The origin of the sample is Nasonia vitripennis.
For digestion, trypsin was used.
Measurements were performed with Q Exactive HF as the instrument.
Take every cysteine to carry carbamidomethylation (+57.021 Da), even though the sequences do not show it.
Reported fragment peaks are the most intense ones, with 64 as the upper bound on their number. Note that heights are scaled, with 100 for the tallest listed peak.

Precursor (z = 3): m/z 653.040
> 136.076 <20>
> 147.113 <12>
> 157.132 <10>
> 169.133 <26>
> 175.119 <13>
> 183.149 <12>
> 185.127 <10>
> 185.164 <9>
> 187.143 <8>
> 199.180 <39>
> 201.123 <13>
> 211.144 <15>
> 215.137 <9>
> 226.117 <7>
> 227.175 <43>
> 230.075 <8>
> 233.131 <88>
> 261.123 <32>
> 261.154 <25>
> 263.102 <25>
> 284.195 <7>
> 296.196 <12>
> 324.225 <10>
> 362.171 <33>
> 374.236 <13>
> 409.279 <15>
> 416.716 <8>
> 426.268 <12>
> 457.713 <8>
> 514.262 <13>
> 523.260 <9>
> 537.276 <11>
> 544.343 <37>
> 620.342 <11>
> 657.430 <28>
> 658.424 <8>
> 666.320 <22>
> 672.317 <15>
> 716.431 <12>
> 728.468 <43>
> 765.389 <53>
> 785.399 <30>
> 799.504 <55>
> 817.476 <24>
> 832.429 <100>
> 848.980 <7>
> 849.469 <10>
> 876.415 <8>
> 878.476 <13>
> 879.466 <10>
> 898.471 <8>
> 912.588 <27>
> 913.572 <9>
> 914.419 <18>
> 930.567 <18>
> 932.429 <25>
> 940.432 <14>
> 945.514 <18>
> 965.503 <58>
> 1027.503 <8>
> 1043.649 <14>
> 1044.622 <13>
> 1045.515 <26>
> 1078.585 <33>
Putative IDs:
  M[Oxidation]IPDKETTIIAAIGLLNK [99%]
Mods: oxidation on M1
Formula: C87H153N21O27S
Theoretical neutral mass: 1956.0966 Da
Bond coverage: 10 of 17
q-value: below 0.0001
Neutral mass: 1956.098 Da
Residues the ladder does not order: M1-I2, P3-T8, G14-L15
Interpreted peaks: 147.11 y1, 233.13 a2, 261.12 b2, 261.15 y2, 284.20 int. IGL, 374.24 y3, 457.71 b8-H2O^2, 514.26 b9-H2O^2, 523.26 b9^2, 544.34 y5, 657.43 y6, 672.32 int. PDKETT, 728.47 y7, 799.50 y8, 848.98 b16^2, 912.59 y9, 914.42 b8-H2O, 932.43 b8, 1027.50 b9-H2O, 1045.52 b9